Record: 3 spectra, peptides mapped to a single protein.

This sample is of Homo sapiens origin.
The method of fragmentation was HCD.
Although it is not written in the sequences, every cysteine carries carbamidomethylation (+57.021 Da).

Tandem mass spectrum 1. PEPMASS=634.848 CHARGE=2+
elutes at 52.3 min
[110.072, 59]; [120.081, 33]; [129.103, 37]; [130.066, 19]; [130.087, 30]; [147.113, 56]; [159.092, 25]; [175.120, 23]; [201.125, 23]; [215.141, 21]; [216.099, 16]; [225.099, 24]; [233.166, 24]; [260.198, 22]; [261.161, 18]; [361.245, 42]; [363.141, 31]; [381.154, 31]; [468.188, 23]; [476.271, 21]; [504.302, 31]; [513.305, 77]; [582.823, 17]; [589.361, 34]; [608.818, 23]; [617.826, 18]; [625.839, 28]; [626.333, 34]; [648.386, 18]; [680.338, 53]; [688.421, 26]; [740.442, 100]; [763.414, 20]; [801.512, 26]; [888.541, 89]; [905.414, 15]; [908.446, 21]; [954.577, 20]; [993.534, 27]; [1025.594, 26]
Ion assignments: 888.541 = y(8), 513.305 = y(9)^2, 110.072 = immonium H, 147.113 = y(1), 680.338 = b(6), 361.245 = y(3), 129.103 = y(1)-18, 626.333 = parent-17^2, 589.361 = y(5), 381.154 = b(3), 363.141 = b(3)-18, 504.302 = y(9)-18^2, 130.087 = y(1)-17, 625.839 = parent-18^2, 1025.594 = y(9), 688.421 = y(6), 801.512 = y(7), 225.099 = internal HS, 201.125 = internal SL, 468.188 = b(4), 260.198 = y(2), 908.446 = b(8), 215.141 = internal TL, 476.271 = y(4), 216.099 = a(2)
Putative IDs:
#1 NEHSLVIDTLK (very high)

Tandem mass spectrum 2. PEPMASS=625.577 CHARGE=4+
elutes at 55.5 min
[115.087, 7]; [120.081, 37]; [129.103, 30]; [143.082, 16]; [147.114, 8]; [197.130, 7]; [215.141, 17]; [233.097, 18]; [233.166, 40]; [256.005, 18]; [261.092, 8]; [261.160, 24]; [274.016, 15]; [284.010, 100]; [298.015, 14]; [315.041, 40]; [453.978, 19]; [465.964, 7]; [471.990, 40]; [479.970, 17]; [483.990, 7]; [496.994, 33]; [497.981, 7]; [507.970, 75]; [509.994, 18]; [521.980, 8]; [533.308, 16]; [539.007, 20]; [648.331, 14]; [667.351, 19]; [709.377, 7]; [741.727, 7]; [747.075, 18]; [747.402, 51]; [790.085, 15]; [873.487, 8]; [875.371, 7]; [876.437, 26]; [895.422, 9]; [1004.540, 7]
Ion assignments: 747.402 = y(6), 129.103 = y(1)-18, 876.437 = y(7), 667.351 = y(11)^2, 233.097 = a(2), 747.075 = y(19)^3, 533.308 = y(4), 790.085 = y(20)^3, 648.331 = y(5), 261.092 = b(2), 147.114 = y(1), 873.487 = y(15)^2, 1004.540 = y(8), 709.377 = y(18)^3
Putative IDs:
#1 MELNEHSLVIDTLKEVDETRK (very high)

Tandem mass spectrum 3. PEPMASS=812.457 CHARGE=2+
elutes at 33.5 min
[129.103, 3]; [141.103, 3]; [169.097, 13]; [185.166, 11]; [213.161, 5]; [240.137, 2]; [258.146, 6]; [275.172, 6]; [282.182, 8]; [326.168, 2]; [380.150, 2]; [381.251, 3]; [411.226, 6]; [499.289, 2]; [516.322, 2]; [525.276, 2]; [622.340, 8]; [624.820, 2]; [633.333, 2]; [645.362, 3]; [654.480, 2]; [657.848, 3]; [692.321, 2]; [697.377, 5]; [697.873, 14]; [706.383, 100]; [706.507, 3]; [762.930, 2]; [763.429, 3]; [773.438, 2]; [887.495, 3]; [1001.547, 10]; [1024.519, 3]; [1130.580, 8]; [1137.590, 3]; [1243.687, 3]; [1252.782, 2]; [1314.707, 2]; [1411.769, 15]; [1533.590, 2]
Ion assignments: 706.383 = y(12)^2, 1411.769 = y(12), 697.873 = y(12)-17^2, 169.097 = internal PA, 185.166 = a(2), 1001.547 = y(8), 622.340 = y(10)^2, 282.182 = internal LPA, 1130.580 = y(9), 411.226 = internal PALE, 258.146 = y(2)-17, 275.172 = y(2), 213.161 = b(2), 697.377 = y(12)-18^2, 1243.687 = y(10), 645.362 = y(5), 657.848 = y(11)^2, 141.103 = internal PA-28, 887.495 = y(7), 381.251 = b(4), 129.103 = y(1)-18, 763.429 = y(13)^2 M+1, 773.438 = y(6), 1314.707 = y(11), 762.930 = y(13)^2, 516.322 = y(4), 499.289 = y(4)-17
Putative IDs:
#1 VLPALENNKEQIQK (very high)

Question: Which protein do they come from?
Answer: Prefoldin subunit 2 (PFDN2, Q9UHV9).

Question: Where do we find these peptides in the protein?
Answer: MELNEHSLVIDTLKEVDETRK (49-69), NEHSLVIDTLK (52-62), VLPALENNKEQIQK (86-99).

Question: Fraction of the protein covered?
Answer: 35 of 154 residues (23%).